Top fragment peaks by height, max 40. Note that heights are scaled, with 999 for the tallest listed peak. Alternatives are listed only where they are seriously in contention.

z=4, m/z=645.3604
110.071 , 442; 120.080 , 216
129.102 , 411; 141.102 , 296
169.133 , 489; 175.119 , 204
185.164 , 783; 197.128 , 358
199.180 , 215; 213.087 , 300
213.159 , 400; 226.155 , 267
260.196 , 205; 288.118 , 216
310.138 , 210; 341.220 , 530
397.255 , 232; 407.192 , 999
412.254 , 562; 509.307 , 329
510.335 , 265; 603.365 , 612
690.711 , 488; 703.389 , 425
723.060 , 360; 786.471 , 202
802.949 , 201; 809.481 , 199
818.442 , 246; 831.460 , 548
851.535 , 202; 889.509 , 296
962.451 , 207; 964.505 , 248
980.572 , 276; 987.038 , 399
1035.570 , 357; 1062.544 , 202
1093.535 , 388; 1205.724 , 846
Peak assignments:
mz,ion
260.196,y2 +LK
397.255,y3 +H
510.335,y4 +L
851.535,y7 +LVE
980.572,y8 +E
1205.724,y10 +PK
603.365,y10++
802.949,y14++
831.460,y15++ +G
987.038,y18++ +PDV
1035.570,y19++ +P
690.711,y19+++
723.060,y20+++ +P
213.159,b2 +VL
341.220,b3 +Q
412.254,b4 +A
509.307,b5 +P
818.442,b8 +PPD
129.102,y1-H2O
185.164,a2
169.133,int. VP-CO
197.128,int. VP
213.087,int. PD
226.155,int. PK
310.138,int. PPD
407.192,int. PPPD
110.071,Imm-H
Proposed sequence: VLQAPPPDVGNGEVPKELVELHLK (99%)
Modifications: none
Matched intensity: 77%
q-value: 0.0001
Source protein: Remodeling and spacing factor 1 (RSF1, Q96T23)
Position in protein: 50-73
Taxon: Homo sapiens
Order not fixed by the main ion series: V1-L2, P7-D8, N11-V14, P15-K16, L18-E20, L23-K24

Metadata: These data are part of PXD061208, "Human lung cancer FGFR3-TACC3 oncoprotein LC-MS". Species of origin: Homo sapiens. Sample details: strain: A549; material: cell lysate immunoprecipitate; genotype: FGFR3 overexpression; extract: anti-FLAG immunoprecipitation. Proteolysis: trypsin. The instrument in this experiment was Orbitrap Exploris 480; ions were fragmented by HCD.